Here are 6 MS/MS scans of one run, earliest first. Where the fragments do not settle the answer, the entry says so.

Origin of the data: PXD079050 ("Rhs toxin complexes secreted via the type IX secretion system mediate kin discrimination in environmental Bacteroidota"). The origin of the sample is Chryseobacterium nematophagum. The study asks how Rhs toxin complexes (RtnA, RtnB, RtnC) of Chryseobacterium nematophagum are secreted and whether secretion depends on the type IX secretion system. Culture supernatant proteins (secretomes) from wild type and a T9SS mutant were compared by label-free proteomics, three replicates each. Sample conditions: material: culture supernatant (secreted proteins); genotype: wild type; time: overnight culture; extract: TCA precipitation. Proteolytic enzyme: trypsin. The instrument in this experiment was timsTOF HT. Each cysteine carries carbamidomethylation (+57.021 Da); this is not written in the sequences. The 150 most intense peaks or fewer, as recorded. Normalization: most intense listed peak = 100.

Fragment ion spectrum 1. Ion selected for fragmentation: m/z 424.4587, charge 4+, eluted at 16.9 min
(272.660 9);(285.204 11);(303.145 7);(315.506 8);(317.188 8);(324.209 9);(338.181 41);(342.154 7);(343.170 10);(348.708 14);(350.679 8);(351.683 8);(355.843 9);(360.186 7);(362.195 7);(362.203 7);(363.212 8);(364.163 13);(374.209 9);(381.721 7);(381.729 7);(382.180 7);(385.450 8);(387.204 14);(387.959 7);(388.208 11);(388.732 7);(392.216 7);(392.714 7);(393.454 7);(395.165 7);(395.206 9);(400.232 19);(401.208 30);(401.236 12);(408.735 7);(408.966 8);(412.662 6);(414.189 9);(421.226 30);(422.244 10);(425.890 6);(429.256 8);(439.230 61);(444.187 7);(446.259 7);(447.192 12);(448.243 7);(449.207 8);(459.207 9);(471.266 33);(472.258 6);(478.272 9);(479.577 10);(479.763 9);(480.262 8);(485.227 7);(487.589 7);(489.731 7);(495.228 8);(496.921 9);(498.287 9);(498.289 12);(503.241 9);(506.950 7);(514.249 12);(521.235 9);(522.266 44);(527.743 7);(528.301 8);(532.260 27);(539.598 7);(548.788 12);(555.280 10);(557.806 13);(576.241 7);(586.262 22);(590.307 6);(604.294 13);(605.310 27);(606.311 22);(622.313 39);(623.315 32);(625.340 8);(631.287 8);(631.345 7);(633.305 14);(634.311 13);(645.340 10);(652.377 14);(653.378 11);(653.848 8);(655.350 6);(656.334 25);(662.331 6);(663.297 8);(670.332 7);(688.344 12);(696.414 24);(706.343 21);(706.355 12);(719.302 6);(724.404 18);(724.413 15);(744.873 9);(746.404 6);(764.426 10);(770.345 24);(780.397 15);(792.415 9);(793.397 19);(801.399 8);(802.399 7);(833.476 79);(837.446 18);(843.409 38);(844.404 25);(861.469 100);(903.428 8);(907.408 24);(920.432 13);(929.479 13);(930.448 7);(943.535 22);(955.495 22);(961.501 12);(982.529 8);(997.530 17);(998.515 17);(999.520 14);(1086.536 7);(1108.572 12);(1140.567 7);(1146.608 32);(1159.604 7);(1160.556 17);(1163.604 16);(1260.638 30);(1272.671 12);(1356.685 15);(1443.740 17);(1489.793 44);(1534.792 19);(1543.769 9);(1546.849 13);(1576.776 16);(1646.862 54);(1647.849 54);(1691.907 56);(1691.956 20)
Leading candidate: ADRKPGVHM[Oxidation]TM[Oxidation]TYR 99%
Mods: oxidation on M9 and oxidation on M11
Monoisotopic mass: 1693.8028 Da
Mass error: +1.7 ppm
Matched intensity: 24%
Precursor neutral mass: 1693.806 Da
Ion assignments: 861.469 b8; 833.476 a8; 439.230 y3; 522.266 y4-CH4SO; 338.181 y2; 471.266 b4; 623.315 y5-CH4SO; 421.226 y3-H2O; 770.345 y6-CH4SO; 907.408 y7-CH4SO; 696.414 a7; 586.262 y4; 724.413 b7; 343.170 b3; 555.280 b10++; 625.340 b6

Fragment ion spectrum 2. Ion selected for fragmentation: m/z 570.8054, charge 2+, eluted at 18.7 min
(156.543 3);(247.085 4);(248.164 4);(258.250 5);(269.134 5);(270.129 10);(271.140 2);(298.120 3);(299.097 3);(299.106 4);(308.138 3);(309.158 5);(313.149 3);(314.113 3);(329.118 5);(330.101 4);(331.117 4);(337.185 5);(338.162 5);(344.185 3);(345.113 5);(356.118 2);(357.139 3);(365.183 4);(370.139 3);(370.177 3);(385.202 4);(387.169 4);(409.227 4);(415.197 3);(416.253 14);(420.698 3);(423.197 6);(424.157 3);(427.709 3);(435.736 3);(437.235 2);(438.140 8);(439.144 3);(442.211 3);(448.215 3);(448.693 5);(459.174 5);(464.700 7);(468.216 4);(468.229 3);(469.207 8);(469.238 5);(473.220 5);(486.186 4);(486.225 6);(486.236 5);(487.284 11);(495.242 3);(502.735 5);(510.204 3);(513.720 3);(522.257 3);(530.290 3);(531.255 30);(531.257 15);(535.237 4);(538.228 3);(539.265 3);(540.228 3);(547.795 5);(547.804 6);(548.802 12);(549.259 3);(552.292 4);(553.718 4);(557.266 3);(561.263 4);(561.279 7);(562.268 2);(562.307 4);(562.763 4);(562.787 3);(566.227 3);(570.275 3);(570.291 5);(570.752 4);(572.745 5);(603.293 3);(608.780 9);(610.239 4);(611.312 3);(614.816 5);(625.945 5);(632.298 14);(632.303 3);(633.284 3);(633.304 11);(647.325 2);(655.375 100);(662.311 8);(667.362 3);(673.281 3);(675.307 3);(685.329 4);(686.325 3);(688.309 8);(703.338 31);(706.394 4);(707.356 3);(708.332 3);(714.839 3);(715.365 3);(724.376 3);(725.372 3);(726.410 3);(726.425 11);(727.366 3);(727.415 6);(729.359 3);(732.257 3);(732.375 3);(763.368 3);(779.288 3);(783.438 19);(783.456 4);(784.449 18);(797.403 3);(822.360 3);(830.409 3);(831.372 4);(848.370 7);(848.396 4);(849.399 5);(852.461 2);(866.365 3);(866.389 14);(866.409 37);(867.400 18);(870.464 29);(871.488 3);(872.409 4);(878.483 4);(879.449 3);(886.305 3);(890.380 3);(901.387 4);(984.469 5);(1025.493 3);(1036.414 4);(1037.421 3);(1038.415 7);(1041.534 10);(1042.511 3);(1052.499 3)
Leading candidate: VGNSGAPAAPATK 99%
Mods: none
Monoisotopic mass: 1139.5935 Da
Mass error: +2.4 ppm
Matched intensity: 27%
Protein: Biopolymer transporter ExbD (D1631_17605, A0A3M7L7X5)
Organism: Chryseobacterium nematophagum
Precursor neutral mass: 1139.596 Da
Ion assignments: 655.375 y7; 870.464 y10; 783.438 y9; 416.253 y4; 726.425 y8; 487.284 y5; 1041.534 y12; 469.207 b6-NH3; 486.225 b6; 337.185 int. PAAP; 248.164 y2; 468.216 b6-H2O; 435.736 y10++; 707.356 b9-H2O; 708.332 b9-NH3; 313.149 int. SGAP; 415.197 b5; 271.140 b3; 852.461 y10-H2O

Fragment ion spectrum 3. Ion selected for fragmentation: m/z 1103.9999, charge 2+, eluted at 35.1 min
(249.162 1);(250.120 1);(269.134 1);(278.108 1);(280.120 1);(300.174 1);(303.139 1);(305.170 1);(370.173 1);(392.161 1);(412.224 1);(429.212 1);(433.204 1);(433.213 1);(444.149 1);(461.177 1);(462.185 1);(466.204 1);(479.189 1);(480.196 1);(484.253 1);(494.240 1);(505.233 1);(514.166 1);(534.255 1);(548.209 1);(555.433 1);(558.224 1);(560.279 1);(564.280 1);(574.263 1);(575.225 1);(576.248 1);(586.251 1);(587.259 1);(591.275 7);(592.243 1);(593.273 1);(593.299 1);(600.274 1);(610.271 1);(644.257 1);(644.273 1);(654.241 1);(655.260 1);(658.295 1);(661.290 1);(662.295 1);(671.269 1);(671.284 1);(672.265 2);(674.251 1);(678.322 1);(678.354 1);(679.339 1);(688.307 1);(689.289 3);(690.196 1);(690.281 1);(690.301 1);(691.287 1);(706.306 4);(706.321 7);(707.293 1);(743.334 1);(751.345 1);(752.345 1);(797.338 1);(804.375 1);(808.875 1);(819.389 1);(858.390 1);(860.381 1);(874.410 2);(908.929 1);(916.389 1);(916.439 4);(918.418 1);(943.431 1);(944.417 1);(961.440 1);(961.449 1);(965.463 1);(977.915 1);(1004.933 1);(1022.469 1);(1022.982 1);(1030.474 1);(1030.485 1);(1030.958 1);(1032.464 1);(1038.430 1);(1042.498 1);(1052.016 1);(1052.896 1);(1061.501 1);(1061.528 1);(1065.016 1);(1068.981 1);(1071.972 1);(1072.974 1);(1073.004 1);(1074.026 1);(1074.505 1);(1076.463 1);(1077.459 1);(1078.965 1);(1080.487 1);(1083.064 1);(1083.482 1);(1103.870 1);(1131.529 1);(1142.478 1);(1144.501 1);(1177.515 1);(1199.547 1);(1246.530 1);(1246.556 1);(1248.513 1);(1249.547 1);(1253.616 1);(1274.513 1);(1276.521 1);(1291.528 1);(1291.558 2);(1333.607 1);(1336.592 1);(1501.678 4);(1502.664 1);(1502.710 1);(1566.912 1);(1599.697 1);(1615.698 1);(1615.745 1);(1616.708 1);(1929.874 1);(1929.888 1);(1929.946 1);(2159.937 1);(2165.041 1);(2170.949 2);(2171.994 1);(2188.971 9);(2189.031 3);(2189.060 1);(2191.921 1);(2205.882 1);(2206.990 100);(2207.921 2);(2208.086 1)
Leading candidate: YNNSLNPASDTNPLDGTEER 90%
Mods: none
Monoisotopic mass: 2205.9774 Da
Mass error: +3.5 ppm
Matched intensity: 73%
Precursor neutral mass: 2205.985 Da
Ion assignments: 2206.990 precursor; 591.275 y5; 706.321 b6; 1501.678 b14; 916.439 y8; 706.306 y6; 689.289 b6-NH3; 874.410 b8; 1291.558 b12; 574.263 b5-H2O; 1246.556 y11; 1131.529 y10; 479.189 b4; 688.307 b6-H2O; 1030.485 y9; 1616.708 b15; 1333.607 y12; 1929.888 y18; 1076.463 b10; 433.204 y3; 392.161 b3; 534.255 y4; 480.196 b4 iso1; 961.440 b9; 944.417 b9-NH3; 751.345 y14++; 819.389 y7; 1022.469 y19++; 370.173 int. NPAS; 461.177 b4-H2O; 586.251 int. PASDTN; 943.431 b9-H2O; 678.322 a6; 250.120 a2; 1615.745 y15; 429.212 int. NNSL; 658.295 y12-H2O++; 587.259 int. PASDTN iso1; 1177.515 b11; 1599.697 b15-NH3; 1077.459 b10 iso1

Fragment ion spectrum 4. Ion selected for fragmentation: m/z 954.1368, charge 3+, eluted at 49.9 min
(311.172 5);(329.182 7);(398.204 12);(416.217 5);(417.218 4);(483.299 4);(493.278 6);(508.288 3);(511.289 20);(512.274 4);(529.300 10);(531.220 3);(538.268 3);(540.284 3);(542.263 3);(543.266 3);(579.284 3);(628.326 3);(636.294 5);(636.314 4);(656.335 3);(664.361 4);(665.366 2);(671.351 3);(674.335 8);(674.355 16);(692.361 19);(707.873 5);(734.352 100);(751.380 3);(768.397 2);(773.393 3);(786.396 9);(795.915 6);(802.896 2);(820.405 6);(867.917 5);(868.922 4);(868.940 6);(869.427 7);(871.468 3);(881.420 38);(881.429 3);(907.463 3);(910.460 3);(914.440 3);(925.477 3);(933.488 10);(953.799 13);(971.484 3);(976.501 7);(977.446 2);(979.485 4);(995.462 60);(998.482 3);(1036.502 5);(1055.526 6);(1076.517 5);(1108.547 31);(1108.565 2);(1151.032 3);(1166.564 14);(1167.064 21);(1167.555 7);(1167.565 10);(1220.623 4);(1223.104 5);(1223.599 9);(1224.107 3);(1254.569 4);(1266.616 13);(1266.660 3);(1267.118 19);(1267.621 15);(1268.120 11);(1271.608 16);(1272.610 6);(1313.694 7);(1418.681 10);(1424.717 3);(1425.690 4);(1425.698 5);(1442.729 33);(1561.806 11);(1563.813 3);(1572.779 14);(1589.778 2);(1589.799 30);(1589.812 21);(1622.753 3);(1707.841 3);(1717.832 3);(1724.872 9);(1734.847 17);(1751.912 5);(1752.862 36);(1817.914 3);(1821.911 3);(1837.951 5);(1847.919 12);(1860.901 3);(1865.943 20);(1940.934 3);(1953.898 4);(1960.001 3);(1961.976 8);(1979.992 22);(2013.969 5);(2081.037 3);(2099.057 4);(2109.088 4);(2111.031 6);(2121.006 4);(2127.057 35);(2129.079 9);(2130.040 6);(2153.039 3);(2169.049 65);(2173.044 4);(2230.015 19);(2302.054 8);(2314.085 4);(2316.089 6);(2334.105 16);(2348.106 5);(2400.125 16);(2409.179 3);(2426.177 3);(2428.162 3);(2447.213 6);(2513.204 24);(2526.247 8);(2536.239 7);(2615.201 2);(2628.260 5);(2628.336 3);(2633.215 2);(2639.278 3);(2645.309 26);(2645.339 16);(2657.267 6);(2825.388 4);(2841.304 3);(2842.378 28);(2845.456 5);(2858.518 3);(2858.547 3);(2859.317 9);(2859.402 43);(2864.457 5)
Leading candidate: NTISIYPNPAKNEFYINFPSNTMGK 99%
Mods: none
Monoisotopic mass: 2859.3902 Da
Mass error: -0.6 ppm
Matched intensity: 64%
Protein: T9SS C-terminal target domain-containing protein (D1632_13320, A0A3M7L755)
Organism: Chryseobacterium nematophagum
Precursor neutral mass: 2859.389 Da
Ion assignments: 734.352 y7; 2169.049 y19; 995.462 y9; 881.420 y8; 1752.862 b15; 2127.057 b18; 1442.729 b13; 1108.547 y10; 1589.799 b14; 2645.309 y23; 1979.992 b17; 1167.064 y20++ iso1; 1865.943 b16; 511.289 b5-H2O; 692.361 b6; 1267.118 y22++ iso1; 1734.847 b15-H2O; 674.355 b6-H2O; 1271.608 y11; 1267.621 y22++ iso2; 1166.564 y20++; 1572.779 b14-NH3; 1266.616 y22++; 398.204 b4-H2O; 1847.919 b16-H2O; 1561.806 a14; 1268.120 y22++ iso3; 529.300 b5; 1167.565 y20++ iso2; 1418.681 y12; 1724.872 a15; 786.396 b14-H2O++; 1223.599 y21++ iso1; 1961.976 b17-H2O; 2526.247 b22; 1313.694 b12; 329.182 b3; 1272.610 y11 iso1; 1055.526 b18-NH3++; 2657.267 b23; 2628.260 y23-NH3; 1425.698 b13-NH3; 1223.104 y21++; 416.217 b4; 1036.502 y18++; 1076.517 y19-NH3++; 311.172 b3-H2O; 1837.951 a16; 979.485 y17++; 2099.057 a18; 2314.085 y20-H2O; 636.314 y11++; 512.274 b5-NH3; 1860.901 y16; 1224.107 y21++ iso2; 508.288 int. PNPAK; 2428.162 y21-NH3; 2639.278 b23-H2O; 1424.717 b13-H2O; 1940.934 y17-NH3; 538.268 int. FYIN; 977.446 y9-H2O

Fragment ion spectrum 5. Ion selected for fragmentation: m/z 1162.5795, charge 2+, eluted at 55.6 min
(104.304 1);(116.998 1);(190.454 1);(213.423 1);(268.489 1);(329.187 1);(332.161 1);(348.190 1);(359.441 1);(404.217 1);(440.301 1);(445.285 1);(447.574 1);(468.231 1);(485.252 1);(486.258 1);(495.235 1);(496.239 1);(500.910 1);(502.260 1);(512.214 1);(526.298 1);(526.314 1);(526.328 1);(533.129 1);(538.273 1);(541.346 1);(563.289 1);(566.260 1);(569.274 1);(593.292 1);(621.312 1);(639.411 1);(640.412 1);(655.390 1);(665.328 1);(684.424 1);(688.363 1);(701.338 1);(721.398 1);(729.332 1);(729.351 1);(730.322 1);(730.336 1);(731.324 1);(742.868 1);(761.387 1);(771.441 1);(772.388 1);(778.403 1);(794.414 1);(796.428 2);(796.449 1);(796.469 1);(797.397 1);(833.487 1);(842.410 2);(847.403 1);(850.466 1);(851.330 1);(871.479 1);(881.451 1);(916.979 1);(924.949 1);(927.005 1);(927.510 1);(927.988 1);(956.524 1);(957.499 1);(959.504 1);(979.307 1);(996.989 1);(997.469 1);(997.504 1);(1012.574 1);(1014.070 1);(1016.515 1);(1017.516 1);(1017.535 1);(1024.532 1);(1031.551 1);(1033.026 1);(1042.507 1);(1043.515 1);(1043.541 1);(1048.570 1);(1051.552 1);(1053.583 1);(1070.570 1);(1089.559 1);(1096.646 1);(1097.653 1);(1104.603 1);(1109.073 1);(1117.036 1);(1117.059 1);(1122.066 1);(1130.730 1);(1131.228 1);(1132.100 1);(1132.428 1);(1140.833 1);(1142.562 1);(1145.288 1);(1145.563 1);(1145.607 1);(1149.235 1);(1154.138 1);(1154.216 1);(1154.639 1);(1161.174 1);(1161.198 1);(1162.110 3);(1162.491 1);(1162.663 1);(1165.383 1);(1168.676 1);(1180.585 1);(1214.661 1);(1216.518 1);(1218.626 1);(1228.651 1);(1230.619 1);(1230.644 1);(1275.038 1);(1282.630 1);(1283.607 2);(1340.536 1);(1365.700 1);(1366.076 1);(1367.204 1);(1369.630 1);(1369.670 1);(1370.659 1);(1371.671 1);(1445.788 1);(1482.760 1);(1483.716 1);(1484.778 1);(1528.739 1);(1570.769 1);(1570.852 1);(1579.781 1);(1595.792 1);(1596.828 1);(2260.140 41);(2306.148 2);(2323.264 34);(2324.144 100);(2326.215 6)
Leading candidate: M[Oxidation]LAYAYILSHEGYPTIFYR 90%
Mods: oxidation on M1
Monoisotopic mass: 2323.1347 Da
Mass error: +4.2 ppm
Matched intensity: 44%
Precursor neutral mass: 2323.144 Da
Ion assignments: 2324.144 precursor; 796.428 y6; 842.410 b7; 332.161 b3; 729.332 b6; 1282.630 y10; 1145.563 y9; 468.231 y3-NH3; 1016.515 y8; 996.989 y16++; 1528.739 b13; 1042.507 b9; 730.336 b6 iso1; 566.260 b5; 959.504 y7; 485.252 y3; 1043.515 b9 iso1; 665.328 b6-CH4SO; 1024.532 b9-H2O; 1595.792 y13; 1017.516 y8 iso1; 495.235 b4; 1369.670 y11; 1482.760 y12

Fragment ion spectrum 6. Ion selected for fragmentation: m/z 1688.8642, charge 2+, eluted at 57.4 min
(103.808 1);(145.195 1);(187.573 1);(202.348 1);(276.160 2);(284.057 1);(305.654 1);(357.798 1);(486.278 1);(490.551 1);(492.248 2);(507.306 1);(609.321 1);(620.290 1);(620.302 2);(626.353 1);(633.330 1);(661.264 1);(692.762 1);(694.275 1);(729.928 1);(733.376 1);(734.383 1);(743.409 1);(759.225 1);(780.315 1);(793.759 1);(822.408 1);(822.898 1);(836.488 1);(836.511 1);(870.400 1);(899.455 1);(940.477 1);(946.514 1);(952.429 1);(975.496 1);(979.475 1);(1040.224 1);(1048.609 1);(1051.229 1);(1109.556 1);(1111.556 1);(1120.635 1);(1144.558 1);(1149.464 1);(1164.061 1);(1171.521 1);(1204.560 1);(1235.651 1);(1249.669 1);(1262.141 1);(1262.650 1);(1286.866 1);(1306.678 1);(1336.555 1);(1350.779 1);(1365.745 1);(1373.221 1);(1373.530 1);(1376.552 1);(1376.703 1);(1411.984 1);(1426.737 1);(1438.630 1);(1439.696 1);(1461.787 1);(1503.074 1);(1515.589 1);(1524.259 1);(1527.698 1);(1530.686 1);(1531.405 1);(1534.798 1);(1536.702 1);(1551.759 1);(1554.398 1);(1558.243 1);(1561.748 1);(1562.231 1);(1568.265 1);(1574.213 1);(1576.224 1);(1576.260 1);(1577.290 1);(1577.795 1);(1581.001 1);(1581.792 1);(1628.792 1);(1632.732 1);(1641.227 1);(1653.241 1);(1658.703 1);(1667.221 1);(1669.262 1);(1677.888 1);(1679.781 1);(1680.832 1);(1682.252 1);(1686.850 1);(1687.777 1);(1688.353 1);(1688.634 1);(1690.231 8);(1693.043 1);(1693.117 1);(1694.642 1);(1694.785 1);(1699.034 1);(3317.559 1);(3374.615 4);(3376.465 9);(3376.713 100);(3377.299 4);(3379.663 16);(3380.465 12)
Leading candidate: ILPSNTPILNNAVNYINSSNGAYNVIGATDTR 60%
Precursor neutral mass: 3375.714 Da
Ion assignments: 3376.713 precursor; 620.302 y6; 492.248 y4; 1461.787 b14; 626.353 b6; 836.488 b8; 733.376 y7; 609.321 b6-NH3; 734.383 y7 iso1; 946.514 y9; 1109.556 y10; 1426.737 y27++